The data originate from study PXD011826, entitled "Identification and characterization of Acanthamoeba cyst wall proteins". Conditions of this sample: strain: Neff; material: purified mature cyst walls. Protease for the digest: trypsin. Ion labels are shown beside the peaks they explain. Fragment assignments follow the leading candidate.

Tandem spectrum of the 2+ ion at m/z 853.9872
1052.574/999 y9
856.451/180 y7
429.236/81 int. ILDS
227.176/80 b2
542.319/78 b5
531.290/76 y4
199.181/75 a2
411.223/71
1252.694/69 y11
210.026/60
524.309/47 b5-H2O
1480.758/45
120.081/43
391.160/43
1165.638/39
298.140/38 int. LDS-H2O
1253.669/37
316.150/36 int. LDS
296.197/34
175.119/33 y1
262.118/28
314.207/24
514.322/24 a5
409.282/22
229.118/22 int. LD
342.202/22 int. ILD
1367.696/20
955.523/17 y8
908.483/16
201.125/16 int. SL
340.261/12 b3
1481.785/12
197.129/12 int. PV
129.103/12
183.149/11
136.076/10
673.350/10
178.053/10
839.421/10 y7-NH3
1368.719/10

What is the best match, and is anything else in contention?
LILDSLPVPLDNLER (0.99)

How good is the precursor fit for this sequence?
Error -0.9 ppm vs. calculated m/z 853.9880.

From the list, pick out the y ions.
y1, y4, y7, y8, y9 and y11.

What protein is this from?
Coatomer subunit gamma (ACA1_267280, L8H1U2), residues 545 to 559.